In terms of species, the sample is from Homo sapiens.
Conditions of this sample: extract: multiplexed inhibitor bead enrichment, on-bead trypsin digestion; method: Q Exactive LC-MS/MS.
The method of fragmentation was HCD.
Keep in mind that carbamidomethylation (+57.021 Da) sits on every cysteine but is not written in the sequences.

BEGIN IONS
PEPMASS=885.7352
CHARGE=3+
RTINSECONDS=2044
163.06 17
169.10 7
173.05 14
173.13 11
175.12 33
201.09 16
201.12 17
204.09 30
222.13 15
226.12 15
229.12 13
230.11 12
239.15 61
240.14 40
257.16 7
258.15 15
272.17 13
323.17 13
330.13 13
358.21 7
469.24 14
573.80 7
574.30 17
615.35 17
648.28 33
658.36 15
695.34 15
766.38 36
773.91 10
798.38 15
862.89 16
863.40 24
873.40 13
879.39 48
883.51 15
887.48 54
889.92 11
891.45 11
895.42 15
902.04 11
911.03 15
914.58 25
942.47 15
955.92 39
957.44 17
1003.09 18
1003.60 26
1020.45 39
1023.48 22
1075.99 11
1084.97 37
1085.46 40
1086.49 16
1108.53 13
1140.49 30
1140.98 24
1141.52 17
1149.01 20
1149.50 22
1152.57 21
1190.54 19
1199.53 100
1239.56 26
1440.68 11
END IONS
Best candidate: QKTQEEGEERAESEQEAYLRED selected as M+1
Probability correct: 85%
Competing matches: nothing close
Elemental formula: C107H168N32O47
Calculated mass: 2653.1740 Da
Explained intensity: 46%
Backbone bonds with an ion: 12 of 21
Precursor neutral mass: 2654.184 Da (M+1 peak)
Residues the ladder does not order: Q1-K2, G7-E8, R10-E12, S13-E14, Y18-D22
Identified fragments: 201.09 [int(AE)] | 230.11 [int(TQ)] | 239.15 [b2-18] | 240.14 [b2-17] | 257.16 [b2] | 358.21 [b3] | 469.24 [b4-17] | 695.34 [y5] | 766.38 [y6] | 798.38 [y13^2+] | 862.89 [y14^2+] | 863.40 [y14^2+ isotope] | 879.39 [prec-18^3+] | 895.42 [y7] | 955.92 [y16^2+] | 1020.45 [y17^2+] | 1023.48 [y8] | 1084.97 [y18^2+] | 1140.49 [y19-17^2+] | 1149.01 [y19^2+] | 1199.53 [y20^2+] | 1239.56 [y10]